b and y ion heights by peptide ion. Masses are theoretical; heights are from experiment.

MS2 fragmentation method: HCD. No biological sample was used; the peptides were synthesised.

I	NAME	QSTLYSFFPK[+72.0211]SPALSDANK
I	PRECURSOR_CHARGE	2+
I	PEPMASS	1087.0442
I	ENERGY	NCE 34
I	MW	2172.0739
     Ion m/z    INTENSITY   Annotation
======================================
     147.113           60           y1
     216.098          229           b2
     261.156           85           y2
     317.146          184           b3
     332.193          102           y3
     430.230           80           b4
     447.220          106           y4
     534.252          263           y5
     593.293           19           b5
     600.317           53        y11²⁺
     647.336          166           y6
     673.851           16        y12²⁺
     718.373           28           y7
     815.426          646           y8
     902.458          382           y9
     921.451           13        b16²⁺
    1071.515           22           b9
    1102.574           84          y10
    1199.627          999          y11
    1346.695          294          y12
    1493.763           82          y13
    1580.796          152          y14
    1743.859           53          y15

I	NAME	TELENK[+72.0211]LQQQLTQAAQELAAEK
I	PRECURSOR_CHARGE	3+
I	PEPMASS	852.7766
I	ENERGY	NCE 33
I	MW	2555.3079
     Ion m/z    INTENSITY   Annotation
======================================
     147.113          318           y1
     231.098          892           b2
     276.155          197           y2
     344.182          220           b3
     347.193          460           y3
     394.195          105         b6²⁺
     418.230          606           y4
     450.737           40         b7²⁺
     473.224          189           b4
     514.767           63         b8²⁺
     531.314          372           y5
     578.796           95         b9²⁺
     587.267          169           b5
     642.825           79        b10²⁺
     660.356          327           y6
     699.367           59        b11²⁺
     787.383          533           b6
     788.415          363           y7
     859.452          918           y8
     900.467          286           b7
     930.489          978           y9
    1013.508           53        b17²⁺
    1028.526          216           b8
    1058.548          499          y10
    1156.584          154           b9
    1159.595          999          y11
    1272.679          302          y12
    1284.643          131          b10
    1397.727           46          b11
    1400.738          100          y13

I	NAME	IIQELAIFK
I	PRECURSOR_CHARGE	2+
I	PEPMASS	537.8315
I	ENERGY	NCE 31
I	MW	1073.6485
     Ion m/z    INTENSITY   Annotation
======================================
     147.113          369           y1
     227.175          530           b2
     294.181          507           y2
     355.234          159           b3
     407.265          326           y3
     424.747           12         y7²⁺
     478.302          330           y4
     481.289          136         y8²⁺
     484.277           56           b4
     591.386          199           y5
     668.398           33           b6
     720.429          394           y6
     848.488          999           y7
     961.572          211           y8

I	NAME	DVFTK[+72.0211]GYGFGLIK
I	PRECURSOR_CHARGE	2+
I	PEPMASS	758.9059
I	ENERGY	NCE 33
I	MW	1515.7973
     Ion m/z    INTENSITY   Annotation
======================================
     147.113          188           y1
     215.103          448           b2
     260.197          172           y2
     362.171          123           b3
     373.281           41           y3
     430.302          188           y4
     463.219           59           b4
     527.800           84         y9²⁺
     577.371          107           y5
     578.324           53        y10²⁺
     634.392          341           y6
     651.858           16        y11²⁺
     663.335           10           b5
     720.356           16           b6
     797.456          201           y7
     854.477          999           y8
    1054.593          441           y9
    1155.641          332          y10
    1302.709          168          y11

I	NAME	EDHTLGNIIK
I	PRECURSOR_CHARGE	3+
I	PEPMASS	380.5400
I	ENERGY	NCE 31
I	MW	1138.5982
     Ion m/z    INTENSITY   Annotation
======================================
     130.602            1         y2²⁺
     147.113          803           y1
     187.144          999         y3²⁺
     242.095           10         b4²⁺
     244.166           42         y4²⁺
     260.197          685           y2
     329.218           19         y6²⁺
     373.281          169           y3
     379.742            7         y7²⁺
     382.136           66           b3
     384.170            2         b7²⁺
     483.183           96           b4
     487.324          217           y4
     505.785           34         y9²⁺
     544.345          335           y5
     596.267           28           b5
     653.289           34           b6
     657.429           43           y6
     758.477           39           y7
     767.332           84           b7
     880.416           21           b8
     993.500            1           b9

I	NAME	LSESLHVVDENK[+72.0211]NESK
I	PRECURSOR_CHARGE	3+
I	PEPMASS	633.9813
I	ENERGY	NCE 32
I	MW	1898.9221
     Ion m/z    INTENSITY   Annotation
======================================
     147.113          410           y1
     201.123          649           b2
     234.145          534           y2
     330.166           30           b3
     334.174           46         b6²⁺
     339.177           39         y5²⁺
     363.187          110           y3
     383.708           70         b7²⁺
     417.198           55           b4
     477.230          244           y4
     490.756           82         b9²⁺
     612.299           12        b11²⁺
     667.341          259           b6
     677.346          147           y5
     685.831          262        y11²⁺
     742.373          108        y12²⁺
     766.409           58           b7
     785.889          143        y13²⁺
     791.389          229           y6
     850.410          375        y14²⁺
     865.478           32           b8
     877.416           30        b15²⁺
     893.926          999        y15²⁺
     920.432          194           y7
    1035.459          319           y8
    1109.547           40          b10
    1134.527          496           y9
    1223.590           13          b11
    1233.596          318          y10
    1370.655          101          y11
    1483.739           20          y12

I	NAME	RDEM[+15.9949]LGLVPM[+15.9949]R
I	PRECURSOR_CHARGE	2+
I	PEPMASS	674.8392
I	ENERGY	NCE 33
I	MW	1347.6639
     Ion m/z    INTENSITY   Annotation
======================================
     175.119          999           y1
     272.135          277           b2
     401.178          346           b3
     419.207          100           y3
     718.319           45           b6
     831.403          184           b7
     930.471          720           b8
     948.501          117           y8
    1077.543           47           y9
    1174.559           87          b10
    1192.570           75          y10

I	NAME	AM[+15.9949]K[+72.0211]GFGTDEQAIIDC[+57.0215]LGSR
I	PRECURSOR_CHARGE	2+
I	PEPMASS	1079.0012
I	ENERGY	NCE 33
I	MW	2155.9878
     Ion m/z    INTENSITY   Annotation
======================================
     175.119          573           y1
     219.080          455           b2
     262.151          197           y2
     319.172          999           y3
     419.196          748           b3
     432.257          399           y4
     476.217          462           b4
     623.286          149           b5
     680.307           86           b6
     781.355           50           b7
    1153.483           78          b10
    1224.520           70          b11
    1534.717          801          y14
    1738.807          704          y16

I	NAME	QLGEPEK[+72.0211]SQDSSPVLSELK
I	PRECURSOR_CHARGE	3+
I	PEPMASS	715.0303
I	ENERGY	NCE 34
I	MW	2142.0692
     Ion m/z    INTENSITY   Annotation
======================================
     147.113          999           y1
     242.150          332           b2
     260.197          132           y2
     299.171          120           b3
     389.239          610           y3
     428.214           83           b4
     525.267          341           b5
     589.356          618           y5
     645.333          104        y12²⁺
     951.471          114        y17²⁺
     959.541          374           y9

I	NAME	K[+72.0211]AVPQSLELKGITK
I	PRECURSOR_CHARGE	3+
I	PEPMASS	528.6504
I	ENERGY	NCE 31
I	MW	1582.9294
     Ion m/z    INTENSITY   Annotation
======================================
     147.113          862           y1
     248.160          526           y2
     342.190          128         b6²⁺
     361.245          353           y3
     371.229           16           b3
     394.747          134         y7²⁺
     398.732          880         b7²⁺
     451.289          203         y8²⁺
     468.282          139           b4
     519.795          143         b9²⁺
     558.835           51        y10²⁺
     612.353           71        b11²⁺
     683.372          597           b6
     692.414          345        y13²⁺
     788.488          960           y7
     796.456          999           b7
     901.572          270           y8

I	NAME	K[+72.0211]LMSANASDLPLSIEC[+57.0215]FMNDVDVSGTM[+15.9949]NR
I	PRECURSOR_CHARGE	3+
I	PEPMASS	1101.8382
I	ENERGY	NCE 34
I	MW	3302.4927
     Ion m/z    INTENSITY   Annotation
======================================
     175.119          567           y1
     289.162          274           y2
     314.207          369           b2
     445.248          263           b3
     594.266          385           y5
     681.298          999           y6
     717.360          294           b6
     780.367          356           y7
     788.397          671           b7
     895.394          736           y8
     990.456          466           b9
     994.462          210           y9
    1103.540          372          b10
    1109.489          244          y10
    1223.532          417          y11
    1501.641          249          y13